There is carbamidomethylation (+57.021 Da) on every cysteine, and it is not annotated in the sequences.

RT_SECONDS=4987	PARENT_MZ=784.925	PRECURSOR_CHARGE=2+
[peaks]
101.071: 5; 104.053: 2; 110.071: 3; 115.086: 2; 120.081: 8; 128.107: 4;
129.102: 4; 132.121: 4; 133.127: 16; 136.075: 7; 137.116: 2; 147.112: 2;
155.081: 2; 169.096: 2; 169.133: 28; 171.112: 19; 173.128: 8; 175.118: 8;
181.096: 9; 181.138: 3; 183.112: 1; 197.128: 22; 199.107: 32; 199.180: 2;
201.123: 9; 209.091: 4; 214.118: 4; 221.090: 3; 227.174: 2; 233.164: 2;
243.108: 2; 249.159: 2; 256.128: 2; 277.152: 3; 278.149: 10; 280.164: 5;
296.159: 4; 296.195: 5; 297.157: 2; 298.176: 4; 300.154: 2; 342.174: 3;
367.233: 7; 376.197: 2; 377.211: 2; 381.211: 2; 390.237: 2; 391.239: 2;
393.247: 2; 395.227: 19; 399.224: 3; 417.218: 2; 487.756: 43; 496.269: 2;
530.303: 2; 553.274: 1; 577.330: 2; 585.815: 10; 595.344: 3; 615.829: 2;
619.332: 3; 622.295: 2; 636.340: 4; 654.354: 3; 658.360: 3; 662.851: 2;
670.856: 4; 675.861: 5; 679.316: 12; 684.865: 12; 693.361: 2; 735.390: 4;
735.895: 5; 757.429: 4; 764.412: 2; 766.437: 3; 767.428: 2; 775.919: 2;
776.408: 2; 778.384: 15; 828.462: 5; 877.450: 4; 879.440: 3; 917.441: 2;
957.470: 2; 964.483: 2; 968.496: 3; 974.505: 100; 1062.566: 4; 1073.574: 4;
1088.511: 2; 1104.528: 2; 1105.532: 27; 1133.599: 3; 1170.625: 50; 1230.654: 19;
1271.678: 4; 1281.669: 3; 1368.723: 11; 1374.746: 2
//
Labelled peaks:
y9 974.505
y11 1170.625
y9 2+ 487.756
internal TP 199.107
internal PV-CO 169.133
internal PV 197.128
internal PTPV 395.227
internal TP-CO 171.112
y7 778.384
y13 2+ 684.865
y6 679.316
y13 1368.723
internal PTP-H2O 278.149
y11 2+ 585.815
b2 201.123
internal TP-H2O 181.096
a2 173.128
y1 175.118
imm Q 101.071
b3-H2O 280.164
internal VPV 296.195
y14 2+ M+1 735.895
y13-H2O 2+ 675.861
y10 1073.574
internal PTP 296.159
y14 2+ 735.390
y12 1271.678
y8 877.450
b3 298.176
y12 2+ 636.340
b4 399.224
b6 595.344
b6-H2O 577.330
precursor-H2O 2+ 775.919
b4-H2O 381.211
y9-NH3 957.470
y5 622.295
imm M 104.053
precursor-NH3 2+ 776.408
internal TPT 300.154
internal PVPV 393.247
b2-H2O 183.112
Proposed sequence: VTPTPVPVVGSQMTR (confidence 0.99)
Modified residues: none
Elemental formula: C68H117N19O21S
Monoisotopic mass: 1567.8392 Da
Matched intensity: 70%
Cleavages seen: 11 of 14
From protein: Splicing factor U2AF 65 kDa subunit (U2AF2, P26368)
Measured neutral mass: 1567.835 Da

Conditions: Origin (species): Homo sapiens. Sample conditions: material: cultured cells; method: SILAC triplex (light, medium, heavy), Q Exactive HCD DDA; mixed cell types: embryonic stem cells, embryonic stem cell-derived MSC, bone marrow-derived MSC; extract: nuclear protein fraction; fraction: 12. The technique used to fragment the peptides was HCD.